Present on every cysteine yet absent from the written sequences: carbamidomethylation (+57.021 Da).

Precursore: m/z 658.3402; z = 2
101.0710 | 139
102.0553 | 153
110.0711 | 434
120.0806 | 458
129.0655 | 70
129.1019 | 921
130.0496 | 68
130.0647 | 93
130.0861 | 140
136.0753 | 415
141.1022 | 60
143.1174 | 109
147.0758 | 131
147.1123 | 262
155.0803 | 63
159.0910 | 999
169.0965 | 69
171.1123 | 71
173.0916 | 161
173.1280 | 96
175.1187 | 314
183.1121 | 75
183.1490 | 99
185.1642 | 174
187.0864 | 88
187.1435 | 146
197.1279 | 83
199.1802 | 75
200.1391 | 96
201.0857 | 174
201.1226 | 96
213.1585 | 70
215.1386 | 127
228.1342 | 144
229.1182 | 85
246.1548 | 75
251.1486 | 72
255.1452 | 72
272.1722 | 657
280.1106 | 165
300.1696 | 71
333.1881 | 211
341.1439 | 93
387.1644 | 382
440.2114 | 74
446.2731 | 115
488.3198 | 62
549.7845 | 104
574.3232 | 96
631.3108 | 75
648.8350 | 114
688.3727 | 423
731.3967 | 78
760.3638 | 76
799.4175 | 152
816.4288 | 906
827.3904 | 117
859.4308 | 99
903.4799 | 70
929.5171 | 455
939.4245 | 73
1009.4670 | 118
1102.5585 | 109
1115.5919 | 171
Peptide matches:
#1 AEWIQNQLSAR: 0.99
Calculated mass: 1314.6680 Da
Mass error: -1.7 ppm
Share of listed intensity explained: 41%
Bond coverage: 9 of 10
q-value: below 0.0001
Precursor neutral mass: 1314.666 Da
Residues the ladder does not order: A1-E2
Assigned peaks:
101.0710 | 139 Q immonium
102.0553 | 153 E immonium
110.0711 | 434 unknown
120.0806 | 458 unknown
129.0655 | 70 unknown
129.1019 | 921 unknown
130.0496 | 68 unknown
130.0647 | 93 unknown
130.0861 | 140 unknown
136.0753 | 415 unknown
141.1022 | 60 unknown
143.1174 | 109 unknown
147.0758 | 131 unknown
147.1123 | 262 unknown
155.0803 | 63 unknown
159.0910 | 999 W immonium
169.0965 | 69 unknown
171.1123 | 71 unknown
173.0916 | 161 a2
173.1280 | 96 unknown
175.1187 | 314 y1
183.1121 | 75 unknown
183.1490 | 99 unknown
185.1642 | 174 unknown
187.0864 | 88 unknown
187.1435 | 146 unknown
197.1279 | 83 unknown
199.1802 | 75 unknown
200.1391 | 96 unknown
201.0857 | 174 b2
201.1226 | 96 unknown
213.1585 | 70 unknown
215.1386 | 127 unknown
228.1342 | 144 unknown
229.1182 | 85 unknown
246.1548 | 75 y2
251.1486 | 72 unknown
255.1452 | 72 unknown
272.1722 | 657 unknown
280.1106 | 165 unknown
300.1696 | 71 unknown
333.1881 | 211 y3
341.1439 | 93 unknown
387.1644 | 382 b3
440.2114 | 74 unknown
446.2731 | 115 y4
488.3198 | 62 unknown
549.7845 | 104 y9-NH3 2+
574.3232 | 96 y5
631.3108 | 75 unknown
648.8350 | 114 unknown
688.3727 | 423 y6
731.3967 | 78 unknown
760.3638 | 76 unknown
799.4175 | 152 unknown
816.4288 | 906 y7
827.3904 | 117 unknown
859.4308 | 99 unknown
903.4799 | 70 unknown
929.5171 | 455 y8
939.4245 | 73 unknown
1009.4670 | 118 unknown
1102.5585 | 109 unknown
1115.5919 | 171 y9

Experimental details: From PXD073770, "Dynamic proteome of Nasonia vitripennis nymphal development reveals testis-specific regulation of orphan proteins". Source species: Nasonia vitripennis. Digested with trypsin. Mass spectrometer: Q Exactive HF.